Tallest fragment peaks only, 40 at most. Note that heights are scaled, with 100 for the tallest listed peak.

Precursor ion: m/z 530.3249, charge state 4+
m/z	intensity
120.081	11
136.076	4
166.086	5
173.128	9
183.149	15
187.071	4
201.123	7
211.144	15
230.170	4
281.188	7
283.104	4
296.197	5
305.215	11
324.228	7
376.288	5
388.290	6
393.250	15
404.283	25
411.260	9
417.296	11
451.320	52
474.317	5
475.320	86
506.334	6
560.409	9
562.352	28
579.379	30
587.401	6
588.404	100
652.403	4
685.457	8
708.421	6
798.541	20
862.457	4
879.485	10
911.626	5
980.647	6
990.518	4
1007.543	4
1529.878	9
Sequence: [TMTpro]-VAIPLLSIQNGEQK[TMTpro], 0.99
Formula: C83[13C]14H166N20[15N]4O27 | Calculated monoisotopic mass: 2117.2705 Da | Backbone bonds with an ion: 11 of 13 | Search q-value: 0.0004 | Protein's organism: Rattus norvegicus | Measured neutral mass: 2117.270 Da | Residues whose order the peaks leave open: S7-I8, N10-G11
Assignments:
int LS-CO 173.128
int IP-CO 183.149
int GE 187.071
int LS 201.123
int IP 211.144
tag ion 305.215
int IPL 324.228
a1 376.288
b1 404.283
int PLLS 411.260
y1 451.320
b2 475.320
a3 560.409
y2-NH3 562.352
y2 579.379
b3 588.404
int PLLSIQ 652.403
b4 685.457
y3 708.421
b5 798.541
y5-NH3 862.457
y5 879.485
b6 911.626
b7-H2O 980.647
y6-NH3 990.518
y6 1007.543

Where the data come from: Source organism: Rattus norvegicus. The sample: material: hippocampus; time: young adult (8 weeks old at start); tmt mix: ethanol gavage and water gavage rats; fraction: 19. Enzyme: trypsin. Data acquired on Q Exactive HF.